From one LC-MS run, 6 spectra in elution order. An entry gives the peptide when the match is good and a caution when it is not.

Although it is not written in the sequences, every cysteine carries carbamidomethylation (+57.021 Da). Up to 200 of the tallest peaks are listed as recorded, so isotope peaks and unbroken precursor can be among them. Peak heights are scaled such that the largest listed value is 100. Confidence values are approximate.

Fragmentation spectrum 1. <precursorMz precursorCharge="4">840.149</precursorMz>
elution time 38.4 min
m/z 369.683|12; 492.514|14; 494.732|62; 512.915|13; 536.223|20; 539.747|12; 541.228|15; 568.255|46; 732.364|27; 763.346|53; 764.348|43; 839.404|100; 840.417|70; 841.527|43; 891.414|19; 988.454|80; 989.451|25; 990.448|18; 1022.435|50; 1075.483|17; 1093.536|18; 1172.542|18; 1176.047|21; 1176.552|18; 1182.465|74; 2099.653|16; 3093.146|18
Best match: KNCHHSGSQVPLIHCNLTTPSPQNISNCR picked at isotope +1
Assignment confidence: favoured
Other contenders: KNCHHSGSQVPLIHCN(+0.98)LTTPSPQNISNCR (outside chance)
Either deamidation, or the instrument picked a heavier isotope.
Observed mass: 3356.567 Da (M+1 peak)
Marked peaks under the best match: 494.732 (y8^2) | 536.223 (y4) | 568.255 (b10^2) | 763.346 (y6) | 764.348 (y6+i) | 891.414 (y7) | 988.454 (y8) | 989.451 (y8+i) | 990.448 (y8+2i) | 1075.483 (y9) | 1172.542 (y10) | 1176.047 (b21-18^2) | 1176.552 (b21-18^2+i)

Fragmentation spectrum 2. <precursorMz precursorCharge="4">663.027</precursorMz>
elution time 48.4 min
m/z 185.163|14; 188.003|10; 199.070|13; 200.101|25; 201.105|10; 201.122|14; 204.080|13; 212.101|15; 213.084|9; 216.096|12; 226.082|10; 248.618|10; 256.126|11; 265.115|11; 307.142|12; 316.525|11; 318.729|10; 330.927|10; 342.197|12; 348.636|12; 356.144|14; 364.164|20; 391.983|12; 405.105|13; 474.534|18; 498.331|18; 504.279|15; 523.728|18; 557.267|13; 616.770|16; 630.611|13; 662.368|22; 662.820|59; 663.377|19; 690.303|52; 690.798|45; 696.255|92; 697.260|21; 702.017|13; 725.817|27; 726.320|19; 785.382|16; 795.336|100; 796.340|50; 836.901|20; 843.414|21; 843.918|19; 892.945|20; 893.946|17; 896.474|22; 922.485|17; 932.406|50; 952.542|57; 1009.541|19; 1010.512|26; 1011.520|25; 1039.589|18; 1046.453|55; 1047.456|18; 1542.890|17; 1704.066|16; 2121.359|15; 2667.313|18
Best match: KYCEDVNECAFWNHGCTLGCK picked at isotope +1
Assignment confidence: probable
Mods: only the fixed ones
Elemental formula: C111H162N32O36S4
Intensity explained: 41%
Observed mass: 2648.079 Da (M+1 peak)
Marked peaks: 307.142 (y2) | 348.636 (b5^2) | 364.164 (y3) | 405.105 (internal CED) | 523.728 (y9^2) | 616.770 (y10^2) | 690.303 (y11^2) | 696.255 (b5) | 697.260 (b5+i) | 725.817 (y12^2) | 726.320 (y12^2+i) | 795.336 (b6) | 796.340 (b6+i) | 932.406 (y8) | 1046.453 (y9) | 1047.456 (y9+i)

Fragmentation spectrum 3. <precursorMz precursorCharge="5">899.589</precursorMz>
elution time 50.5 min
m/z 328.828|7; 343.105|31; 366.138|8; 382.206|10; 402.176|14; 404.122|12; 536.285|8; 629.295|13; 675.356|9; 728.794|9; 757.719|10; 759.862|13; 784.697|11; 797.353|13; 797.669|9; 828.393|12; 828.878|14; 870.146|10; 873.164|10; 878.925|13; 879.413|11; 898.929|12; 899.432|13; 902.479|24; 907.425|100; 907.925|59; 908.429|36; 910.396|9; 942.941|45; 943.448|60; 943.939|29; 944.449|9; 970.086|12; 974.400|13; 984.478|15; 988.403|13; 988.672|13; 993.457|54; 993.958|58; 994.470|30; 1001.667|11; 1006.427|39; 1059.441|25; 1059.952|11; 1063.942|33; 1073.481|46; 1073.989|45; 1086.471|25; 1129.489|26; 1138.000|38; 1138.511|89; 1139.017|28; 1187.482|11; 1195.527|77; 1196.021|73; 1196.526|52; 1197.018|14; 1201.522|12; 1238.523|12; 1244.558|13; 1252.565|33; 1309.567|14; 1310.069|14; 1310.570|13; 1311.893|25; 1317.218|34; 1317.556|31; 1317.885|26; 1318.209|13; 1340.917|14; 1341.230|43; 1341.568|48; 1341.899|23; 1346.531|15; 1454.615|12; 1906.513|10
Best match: IQCAAGYEQSEHNVCQDIDECTAGTHNCRADQVCINLR picked at isotope +1
Assignment confidence: favoured
Observed mass: 4492.909 Da (M+1 peak)
Marked peaks: 402.176 (b3) | 404.122 (internal CQD) | 675.356 (y5) | 759.862 (y12^2) | 797.353 (y20^3) | 828.393 (y13^2) | 878.925 (y14^2) | 902.479 (y7) | 907.425 (y15^2) | 907.925 (y15^2+i) | 908.429 (y15^2+2i) | 942.941 (y16^2) | 943.448 (y16^2+i) | 993.457 (y17^2) | 993.958 (y17^2+i) | 1073.481 (y18^2) | 1073.989 (y18^2+i) | 1129.489 (y19-17^2) | 1138.000 (y19^2) | 1138.511 (y19^2+i) | 1139.017 (y19^2+2i) | 1195.527 (y20^2) | 1196.021 (y20^2+i) | 1196.526 (y20^2+2i) | 1197.018 (y20^2+3i) | 1309.567 (y22^2) | 1310.069 (y22^2+i) | 1310.570 (y22^2+2i) | 1317.218 (y33^3) | 1317.556 (y33^3+i) | 1317.885 (y33^3+2i) | 1318.209 (y33^3+3i) | 1340.917 (y34^3)

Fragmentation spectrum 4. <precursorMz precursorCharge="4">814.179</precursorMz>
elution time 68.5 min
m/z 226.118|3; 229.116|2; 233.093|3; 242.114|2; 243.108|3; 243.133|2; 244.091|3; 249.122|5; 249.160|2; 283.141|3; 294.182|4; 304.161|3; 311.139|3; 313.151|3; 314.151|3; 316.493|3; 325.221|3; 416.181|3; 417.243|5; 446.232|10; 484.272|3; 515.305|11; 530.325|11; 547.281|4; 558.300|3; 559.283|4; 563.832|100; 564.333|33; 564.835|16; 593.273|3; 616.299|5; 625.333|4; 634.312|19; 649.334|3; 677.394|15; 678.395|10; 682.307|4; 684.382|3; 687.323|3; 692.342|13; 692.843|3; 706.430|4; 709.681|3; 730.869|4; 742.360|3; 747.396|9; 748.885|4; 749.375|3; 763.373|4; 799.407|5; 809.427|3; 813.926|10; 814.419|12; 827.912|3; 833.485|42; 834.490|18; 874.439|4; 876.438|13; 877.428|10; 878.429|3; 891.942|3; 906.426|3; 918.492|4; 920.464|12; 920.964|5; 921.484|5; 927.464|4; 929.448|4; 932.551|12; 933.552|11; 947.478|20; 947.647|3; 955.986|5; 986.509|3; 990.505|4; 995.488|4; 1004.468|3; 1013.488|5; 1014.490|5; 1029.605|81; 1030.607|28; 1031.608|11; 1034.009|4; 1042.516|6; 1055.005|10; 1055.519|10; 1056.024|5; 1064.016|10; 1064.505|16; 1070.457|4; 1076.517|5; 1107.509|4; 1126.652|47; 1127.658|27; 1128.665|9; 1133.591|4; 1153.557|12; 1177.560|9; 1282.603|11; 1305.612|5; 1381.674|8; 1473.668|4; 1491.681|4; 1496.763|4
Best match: SNKDKEGKVFYSITGQGADTPPVGVFIIER picked at isotope +1
Assignment confidence: probable
Mods: none
Elemental formula: C146H230N38O46
Intensity explained: 70%
Observed mass: 3252.687 Da (M+1 peak)
Marked peaks: 243.108 (internal GQG) | 243.133 (internal IE) | 244.091 (internal GAD) | 283.141 (internal FY-28) | 294.182 (internal PPV) | 304.161 (y2) | 311.139 (internal FY) | 313.151 (b3-17) | 417.243 (y3) | 515.305 (y9^2) | 530.325 (y4) | 558.300 (b10-18^2) | 563.832 (y10^2) | 564.333 (y10^2+i) | 564.835 (y10^2+2i) | 677.394 (y5) | 678.395 (y5+i) | 692.342 (b12^2) | 692.843 (b12^2+i) | 709.681 (b20^3) | 748.885 (b13^2) | 799.407 (b14^2) | 809.427 (precursor-18^4) | 813.926 (precursor^4) | 827.912 (b15^2) | 833.485 (y7) | 834.490 (y7+i) | 891.942 (b16^2) | 920.464 (b17^2) | 920.964 (b17^2+i) | 932.551 (y8) | 933.552 (y8+i) | 947.478 (b18-17^2) | 955.986 (b18^2) | 986.509 (b9) | 1004.468 (b19-18^2) | 1013.488 (b19^2) | 1029.605 (y9) | 1030.607 (y9+i) | 1031.608 (y9+2i) | 1055.005 (b20-18^2) | 1055.519 (b20-17^2) | 1056.024 (b20-17^2+i) | 1064.016 (b20^2) | 1126.652 (y10) | 1127.658 (y10+i) | 1128.665 (y10+2i) | 1133.591 (b10) | 1496.763 (b13)

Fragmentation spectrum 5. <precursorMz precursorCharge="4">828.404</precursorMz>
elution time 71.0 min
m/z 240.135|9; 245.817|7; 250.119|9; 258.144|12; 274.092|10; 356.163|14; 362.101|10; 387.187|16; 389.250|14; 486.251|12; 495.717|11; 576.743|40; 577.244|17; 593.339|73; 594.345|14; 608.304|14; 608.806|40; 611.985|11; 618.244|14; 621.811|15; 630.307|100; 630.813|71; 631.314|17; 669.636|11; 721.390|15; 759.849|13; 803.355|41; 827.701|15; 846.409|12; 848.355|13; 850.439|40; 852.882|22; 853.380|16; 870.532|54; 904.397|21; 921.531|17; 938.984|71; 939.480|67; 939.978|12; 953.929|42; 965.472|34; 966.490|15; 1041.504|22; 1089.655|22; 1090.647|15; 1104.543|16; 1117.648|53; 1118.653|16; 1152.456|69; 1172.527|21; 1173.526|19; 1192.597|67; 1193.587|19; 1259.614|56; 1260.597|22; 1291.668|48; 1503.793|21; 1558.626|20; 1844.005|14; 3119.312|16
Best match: TTWAAAQDHCADASAHLVIVGGLDEQGFLTR
Assignment confidence: probable
Mods: only the fixed ones
Elemental formula: C143H220N42O47S
Intensity explained: 24%
Observed mass: 3309.587 Da
Marked peaks: 389.250 (y3) | 593.339 (y5) | 594.345 (y5+i) | 721.390 (y6) | 850.439 (y7) | 904.397 (b17^2) | 953.929 (b18^2) | 965.472 (y8) | 1192.597 (y11) | 1291.668 (y12) | 1503.793 (y14)

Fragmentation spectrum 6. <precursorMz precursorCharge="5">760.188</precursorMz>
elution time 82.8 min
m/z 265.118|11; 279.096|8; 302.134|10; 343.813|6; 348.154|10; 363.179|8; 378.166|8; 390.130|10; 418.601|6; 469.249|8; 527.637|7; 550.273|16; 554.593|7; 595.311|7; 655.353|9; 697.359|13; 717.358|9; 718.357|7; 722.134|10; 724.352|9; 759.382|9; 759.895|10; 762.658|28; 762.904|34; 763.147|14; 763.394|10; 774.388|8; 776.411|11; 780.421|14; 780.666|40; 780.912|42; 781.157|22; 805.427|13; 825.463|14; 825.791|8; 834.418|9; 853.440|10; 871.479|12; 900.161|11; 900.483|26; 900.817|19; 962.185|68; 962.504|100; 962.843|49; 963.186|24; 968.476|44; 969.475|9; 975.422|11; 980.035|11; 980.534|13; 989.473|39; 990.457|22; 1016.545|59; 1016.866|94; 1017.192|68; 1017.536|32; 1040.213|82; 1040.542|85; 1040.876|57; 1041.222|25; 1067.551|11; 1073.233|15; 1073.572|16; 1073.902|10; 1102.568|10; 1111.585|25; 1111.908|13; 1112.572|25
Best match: TAEYDVAYGESHLFRVPSYQALLRGVFHQTVSR
Assignment confidence: probable
Mods: none
Elemental formula: C172H258N48O50
Intensity explained: 36%
Observed mass: 3795.904 Da
Marked peaks: 302.134 (b3) | 348.154 (internal PSY) | 378.166 (internal YDV) | 825.463 (y21^3) | 825.791 (y21^3+i) | 900.161 (y23^3) | 962.185 (y25^3) | 968.476 (b17^2) | 980.035 (y17^2) | 980.534 (y17^2+i) | 1016.545 (y26^3) | 1040.213 (y27^3) | 1040.542 (y27^3+i) | 1040.876 (y27^3+2i) | 1073.233 (y28^3) | 1073.572 (y28^3+i) | 1073.902 (y28^3+2i) | 1111.585 (y29^3) | 1112.572 (b29^3)

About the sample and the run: Taxon: Homo sapiens. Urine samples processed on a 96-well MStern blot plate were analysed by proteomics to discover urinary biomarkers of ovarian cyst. Conditions of this sample: material: urine; method: MStern blot, Q Exactive, 75 min gradient, DDA. The protein sample was treated with trypsin for digestion. Which fragmentation method? HCD.